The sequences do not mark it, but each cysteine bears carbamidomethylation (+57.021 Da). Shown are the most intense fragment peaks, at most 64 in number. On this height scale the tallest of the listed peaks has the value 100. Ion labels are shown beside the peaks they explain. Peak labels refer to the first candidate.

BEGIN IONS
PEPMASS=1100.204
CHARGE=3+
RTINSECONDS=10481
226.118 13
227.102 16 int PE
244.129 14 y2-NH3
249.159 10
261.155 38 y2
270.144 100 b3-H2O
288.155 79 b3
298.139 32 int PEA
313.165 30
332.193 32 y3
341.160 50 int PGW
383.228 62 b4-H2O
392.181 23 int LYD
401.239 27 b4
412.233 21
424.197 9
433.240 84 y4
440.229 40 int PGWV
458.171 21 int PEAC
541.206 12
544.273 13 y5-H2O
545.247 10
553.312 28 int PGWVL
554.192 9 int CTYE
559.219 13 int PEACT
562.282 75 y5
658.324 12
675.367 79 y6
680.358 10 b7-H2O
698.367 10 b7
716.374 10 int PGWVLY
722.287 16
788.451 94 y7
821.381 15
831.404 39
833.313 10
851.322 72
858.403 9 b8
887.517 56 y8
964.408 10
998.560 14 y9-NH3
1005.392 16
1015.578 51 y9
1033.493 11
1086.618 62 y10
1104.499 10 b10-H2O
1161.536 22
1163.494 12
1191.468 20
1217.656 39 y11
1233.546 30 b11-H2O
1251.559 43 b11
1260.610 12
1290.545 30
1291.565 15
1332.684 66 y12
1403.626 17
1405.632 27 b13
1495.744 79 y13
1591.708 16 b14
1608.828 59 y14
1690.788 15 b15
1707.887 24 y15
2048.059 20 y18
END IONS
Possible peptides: {"SVTLPEACTYEPGWVLYDMAQVLLETANK": "99%"}
Molecular formula: C148H228N34O47S2
Intensity explained: 78%
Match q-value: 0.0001
Order taken from the database: S1-T3, P5-A7, T9-E11, P12-G13, N28-K29

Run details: Enzyme: trypsin. Instrument used: Q Exactive Plus.